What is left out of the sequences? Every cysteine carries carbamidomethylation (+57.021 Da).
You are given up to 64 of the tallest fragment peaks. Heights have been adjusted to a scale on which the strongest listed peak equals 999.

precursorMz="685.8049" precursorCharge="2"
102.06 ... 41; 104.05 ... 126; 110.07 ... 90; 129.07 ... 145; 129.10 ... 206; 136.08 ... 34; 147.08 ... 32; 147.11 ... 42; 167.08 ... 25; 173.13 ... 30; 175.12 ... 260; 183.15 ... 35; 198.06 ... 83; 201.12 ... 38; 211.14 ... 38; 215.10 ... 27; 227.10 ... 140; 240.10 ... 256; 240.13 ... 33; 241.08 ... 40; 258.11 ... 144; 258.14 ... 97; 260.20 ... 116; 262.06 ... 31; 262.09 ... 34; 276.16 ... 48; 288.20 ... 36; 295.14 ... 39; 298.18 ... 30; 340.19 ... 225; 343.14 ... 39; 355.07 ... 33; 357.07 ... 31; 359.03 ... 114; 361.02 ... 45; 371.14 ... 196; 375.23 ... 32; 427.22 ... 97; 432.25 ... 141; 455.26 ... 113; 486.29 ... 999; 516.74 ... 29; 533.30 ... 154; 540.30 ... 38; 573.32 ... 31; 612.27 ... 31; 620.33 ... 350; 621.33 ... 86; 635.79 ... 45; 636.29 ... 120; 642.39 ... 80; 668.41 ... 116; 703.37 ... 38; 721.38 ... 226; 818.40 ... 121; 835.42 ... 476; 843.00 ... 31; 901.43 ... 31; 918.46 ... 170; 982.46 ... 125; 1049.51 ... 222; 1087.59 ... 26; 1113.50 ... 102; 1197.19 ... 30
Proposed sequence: EQMM(ox)NTSTGSLR - confident
Theoretical neutral mass: 1369.5966 Da; Matched intensity: 50%; Bond coverage: 10 of 11; Protein: DLG1 (MEDL_20733, A0A8S3RHZ5); Position in protein: 525-536; Precursor neutral mass: 1369.595 Da; Order not fixed by the main ion series: E1-Q2
Fragment annotation:
175.12	y1+
288.20	y2+
375.23	y3+
432.25	y4+
533.30	y5+
620.33	y6+
721.38	y7+
835.42	y8+
982.46	y9+
1113.50	y10+
258.11	b2+
703.37	y7-H2O+
818.40	y8-NH3+
918.46	y9-CH4SO+
1049.51	y10-CH4SO+
612.27	y11-H2O++
240.10	b2-H2O+
241.08	b2-NH3+
371.14	b3-H2O+
102.06	a1+
173.13	int. SL-CO
201.12	int. SL
240.13	int. GSL-H2O
258.14	int. GSL
262.09	int. M(ox)N
104.05	imm. M

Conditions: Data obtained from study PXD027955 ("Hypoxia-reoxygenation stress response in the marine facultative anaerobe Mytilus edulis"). Source organism: Mytilus edulis. Enzyme used for proteolysis: trypsin. Instrument of acquisition: Q Exactive.